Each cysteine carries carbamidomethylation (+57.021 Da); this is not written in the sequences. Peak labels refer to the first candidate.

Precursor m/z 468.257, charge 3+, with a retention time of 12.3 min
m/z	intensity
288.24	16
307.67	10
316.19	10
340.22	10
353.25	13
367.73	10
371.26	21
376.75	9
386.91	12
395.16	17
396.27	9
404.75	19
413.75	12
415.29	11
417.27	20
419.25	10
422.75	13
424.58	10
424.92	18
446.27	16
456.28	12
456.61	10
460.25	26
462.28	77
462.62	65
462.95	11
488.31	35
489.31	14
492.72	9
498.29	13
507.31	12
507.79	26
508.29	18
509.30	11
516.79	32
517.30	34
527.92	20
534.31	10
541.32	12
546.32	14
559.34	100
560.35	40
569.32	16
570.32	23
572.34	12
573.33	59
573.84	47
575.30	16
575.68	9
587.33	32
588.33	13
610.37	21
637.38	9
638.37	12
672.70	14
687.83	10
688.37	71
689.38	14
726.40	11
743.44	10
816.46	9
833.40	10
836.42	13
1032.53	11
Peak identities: 288.24 = y(2) +RL, 417.27 = y(3) +E, 488.31 = y(4) +A, 559.34 = y(5) +A, 688.37 = y(6) +E, 816.46 = y(7) +K, 1032.53 = y(9) +TD, 516.79 = y(9)^2+, 573.33 = y(10)^2+ +I, 637.38 = y(11)^2+ +K, 371.26 = b(3) +EKI, 587.33 = b(5) +TD, 422.75 = b(7)^2+ +KE, 541.32 = y(5)-18, 353.25 = b(3)-18, 569.32 = b(5)-18, 570.32 = b(5)-17, 462.28 = p-18^3+, 489.31 = y(4) iso1, 560.35 = y(5) iso1, 588.33 = b(5) iso1, 689.38 = y(6) iso1
Proposed sequence: EKITDKEAAERL [99%]
Elemental formula: C59H103N17O22 | Protein: Regulation of nuclear pre-mRNA domain-containing protein 1B (RPRD1B, Q9NQG5) | Residues: 215-226 | Neutral mass: 1401.749 Da | Stretches of unproven order: T4-D5, R11-L12

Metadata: Organism(s): Homo sapiens. Proteins were subjected to digestion with chymotrypsin. Acquisition instrument: timsTOF Pro 2. Low-resolution MS/MS; allow 0.5 m/z on fragment masses.